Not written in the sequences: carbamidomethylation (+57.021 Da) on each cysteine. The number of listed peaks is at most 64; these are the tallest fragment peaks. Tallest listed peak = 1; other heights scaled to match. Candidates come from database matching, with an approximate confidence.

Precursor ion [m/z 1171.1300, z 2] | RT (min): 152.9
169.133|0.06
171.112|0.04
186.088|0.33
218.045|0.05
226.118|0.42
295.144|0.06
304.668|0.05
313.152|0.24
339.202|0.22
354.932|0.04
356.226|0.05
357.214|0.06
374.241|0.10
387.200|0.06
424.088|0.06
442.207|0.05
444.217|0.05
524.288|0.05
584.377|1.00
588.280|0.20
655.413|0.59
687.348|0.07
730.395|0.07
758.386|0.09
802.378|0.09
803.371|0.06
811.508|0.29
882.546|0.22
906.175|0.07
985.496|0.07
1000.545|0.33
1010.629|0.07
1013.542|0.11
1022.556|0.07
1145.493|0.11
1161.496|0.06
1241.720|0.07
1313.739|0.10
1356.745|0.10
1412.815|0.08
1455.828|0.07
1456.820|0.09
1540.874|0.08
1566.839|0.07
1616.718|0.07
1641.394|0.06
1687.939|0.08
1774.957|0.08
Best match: [+43.0058]-ANLPQSFQVDTSKAGVAPLQVK
Confidence: 98%
Modified residues: carbamylation on the N-terminus
Molecular formula: C103H169N29O33
Monoisotopic mass: 2340.2438 Da
Mass error: +0.7 ppm
Matched intensity: 66%
From protein: Filamin-A (FLNA, P21333)
Location: 1465-1486
Organism: Homo sapiens
Observed mass: 2340.245 Da
Interpreted peaks:
374.241 → y3+
584.377 → y5+
655.413 → y6+
811.508 → y8+
882.546 → y9+
1010.629 → y10+
1313.739 → y13+
1412.815 → y14+
1540.874 → y15+
1687.939 → y16+
1774.957 → y17+
1000.545 → y19++
357.214 → y3-NH3+
171.112 → internal-VA
226.118 → internal-PQ
313.152 → internal-PQS
339.202 → internal-LPQ
588.280 → internal-PQSFQ
687.348 → internal-PQSFQV

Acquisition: The sample comes from Homo sapiens. Protein digestion was performed with trypsin. For these spectra the fragmentation method was HCD.